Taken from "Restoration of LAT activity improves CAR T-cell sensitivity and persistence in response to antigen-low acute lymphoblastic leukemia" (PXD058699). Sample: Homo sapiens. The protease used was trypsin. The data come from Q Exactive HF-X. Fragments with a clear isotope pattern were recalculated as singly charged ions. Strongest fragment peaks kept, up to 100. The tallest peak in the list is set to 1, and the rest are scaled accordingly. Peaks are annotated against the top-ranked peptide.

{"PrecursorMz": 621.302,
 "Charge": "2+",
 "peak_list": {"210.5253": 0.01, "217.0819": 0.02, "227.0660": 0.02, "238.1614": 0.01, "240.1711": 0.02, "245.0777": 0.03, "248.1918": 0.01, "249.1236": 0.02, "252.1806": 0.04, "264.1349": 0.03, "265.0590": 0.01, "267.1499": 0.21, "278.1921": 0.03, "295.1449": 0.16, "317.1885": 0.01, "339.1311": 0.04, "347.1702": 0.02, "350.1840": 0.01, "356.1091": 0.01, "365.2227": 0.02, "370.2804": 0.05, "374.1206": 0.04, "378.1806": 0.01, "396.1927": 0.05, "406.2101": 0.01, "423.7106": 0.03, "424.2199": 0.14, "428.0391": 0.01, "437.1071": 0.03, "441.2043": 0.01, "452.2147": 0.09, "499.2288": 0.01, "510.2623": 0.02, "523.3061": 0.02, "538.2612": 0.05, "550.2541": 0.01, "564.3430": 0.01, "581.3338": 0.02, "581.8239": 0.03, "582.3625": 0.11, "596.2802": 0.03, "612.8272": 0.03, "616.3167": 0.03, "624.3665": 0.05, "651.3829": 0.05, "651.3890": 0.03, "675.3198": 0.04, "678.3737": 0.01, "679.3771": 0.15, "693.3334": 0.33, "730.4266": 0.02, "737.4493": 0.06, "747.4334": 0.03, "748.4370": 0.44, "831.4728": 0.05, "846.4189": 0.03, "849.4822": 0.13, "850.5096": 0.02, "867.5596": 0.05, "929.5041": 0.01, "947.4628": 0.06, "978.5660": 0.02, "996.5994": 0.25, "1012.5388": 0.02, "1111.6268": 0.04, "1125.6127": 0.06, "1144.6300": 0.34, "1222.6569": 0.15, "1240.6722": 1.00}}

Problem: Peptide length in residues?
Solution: Residues: 10.

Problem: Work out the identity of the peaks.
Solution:
mz,ion
370.28,y3
582.36,y5
846.42,y7
423.71,y7(2+)
947.46,y8
295.14,b2
396.19,b3
651.38,y6-H3PO4
748.44,y7-H3PO4
849.48,y8-H3PO4
378.18,b3-H2O
267.15,a2
437.11,internal S(ph)PDG

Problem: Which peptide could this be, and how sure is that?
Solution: FFTPS(ph)PDGR(+6)K(+4)
Confidence in the match: secure, 99%
Competing matches: none close

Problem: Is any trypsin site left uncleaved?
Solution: The peptide contains none.

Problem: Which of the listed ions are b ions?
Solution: b2 and b3.